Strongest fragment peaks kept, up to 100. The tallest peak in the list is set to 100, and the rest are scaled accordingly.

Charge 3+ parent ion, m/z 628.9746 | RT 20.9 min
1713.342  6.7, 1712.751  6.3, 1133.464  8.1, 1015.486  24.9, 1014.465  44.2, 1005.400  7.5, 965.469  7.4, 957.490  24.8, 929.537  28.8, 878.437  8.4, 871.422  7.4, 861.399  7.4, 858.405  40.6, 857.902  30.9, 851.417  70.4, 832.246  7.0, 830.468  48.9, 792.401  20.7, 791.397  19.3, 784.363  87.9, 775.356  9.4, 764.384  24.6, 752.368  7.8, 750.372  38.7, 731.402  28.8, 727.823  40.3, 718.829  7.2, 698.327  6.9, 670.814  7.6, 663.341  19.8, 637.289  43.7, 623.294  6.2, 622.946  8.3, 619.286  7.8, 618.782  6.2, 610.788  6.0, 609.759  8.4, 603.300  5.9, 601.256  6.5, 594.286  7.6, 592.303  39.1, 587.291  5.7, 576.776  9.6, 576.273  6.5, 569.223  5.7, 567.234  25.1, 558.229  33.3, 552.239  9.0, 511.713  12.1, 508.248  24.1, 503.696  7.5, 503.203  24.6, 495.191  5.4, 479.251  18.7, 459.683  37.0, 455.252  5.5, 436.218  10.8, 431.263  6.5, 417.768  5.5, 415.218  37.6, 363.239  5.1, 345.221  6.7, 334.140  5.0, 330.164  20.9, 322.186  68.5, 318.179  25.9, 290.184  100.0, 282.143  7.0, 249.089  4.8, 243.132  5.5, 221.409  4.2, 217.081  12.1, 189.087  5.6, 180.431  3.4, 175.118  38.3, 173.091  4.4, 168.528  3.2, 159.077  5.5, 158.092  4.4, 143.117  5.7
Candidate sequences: {"(ac)-KFLDTSHYSTAGSSSVR": "very strong, 98%"}
Formula: C81H125N23O29
Calculated mass: 1883.9014 Da
Share of listed intensity explained: 42%
Source protein: Exocyst complex component 4 (EXOC4, Q96A65)
Protein's organism: Homo sapiens
Observed mass: 1883.902 Da
Residues whose order the peaks leave open: D4-S6, G12-V16
Peak annotations: 143.117 a1; 158.092 y1-NH3; 173.091 int. TA; 175.118 y1; 189.087 int. TS; 217.081 int. DT; 290.184 a2; 318.179 b2; 330.164 int. LDT; 431.263 b3; 436.218 b7 2+; 576.273 y11 2+; 592.303 y6; 610.788 y12-H2O 2+; 623.294 p-NH3 3+; 663.341 y7; 727.823 y14 2+; 764.384 y8; 775.356 y15-H2O 2+; 784.363 y15 2+; 851.417 y9; 857.902 y16 2+; 858.405 y16 2+ iso1; 871.422 b7

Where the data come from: Origin (species): Homo sapiens. Sample details: run type: fraction series; strain: Jurkat; material: cell lysate; extract: ubiquitinated peptides (COFRADIC enrichment); method: Q Exactive. The digesting enzyme was trypsin. The data were collected using HCD fragmentation.